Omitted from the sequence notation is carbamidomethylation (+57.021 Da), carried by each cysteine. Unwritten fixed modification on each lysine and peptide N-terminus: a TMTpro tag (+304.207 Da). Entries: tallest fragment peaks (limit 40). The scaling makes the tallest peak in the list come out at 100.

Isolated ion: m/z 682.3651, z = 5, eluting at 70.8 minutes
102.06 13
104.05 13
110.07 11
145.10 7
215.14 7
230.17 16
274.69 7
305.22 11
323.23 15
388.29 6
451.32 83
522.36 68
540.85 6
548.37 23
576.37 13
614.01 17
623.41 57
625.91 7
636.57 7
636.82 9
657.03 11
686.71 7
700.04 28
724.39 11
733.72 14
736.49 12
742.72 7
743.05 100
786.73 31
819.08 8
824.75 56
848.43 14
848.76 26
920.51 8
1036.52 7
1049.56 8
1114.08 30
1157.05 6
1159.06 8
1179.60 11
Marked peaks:
  451.32 y1 +K
  522.36 y2 +A
  623.41 y3 +T
  736.49 y4 +L
  920.51 b10++
  614.01 b10+++
  657.03 b11+++ +E
  1049.56 b12++ +E
  700.04 b12+++
  1114.08 b13++ +E
  743.05 b13+++
  1179.60 b14++ +M
  786.73 b14+++
  824.75 b15+++ +N
  848.43 b16+++ +A
  215.14 LT internal
  102.06 imm(E)
  104.05 imm(M)
  305.22 intact tag
  848.76 b16+++ iso1
Best match: VKEMTERLEDEEEMNAELTAK 0.99
Chemical formula: C126[13C]21H246N30[15N]6O50S2; Monoisotopic mass: 3406.7782 Da; Precursor mass error: +3.2 ppm; Bond coverage: 11 of 20; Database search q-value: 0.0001; Observed mass: 3406.789 Da

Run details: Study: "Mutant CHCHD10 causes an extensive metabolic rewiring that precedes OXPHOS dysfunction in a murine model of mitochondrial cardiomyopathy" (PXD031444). Sample organism: Mus musculus. The protease used was trypsin. Instrument: Orbitrap Fusion Lumos, HCD.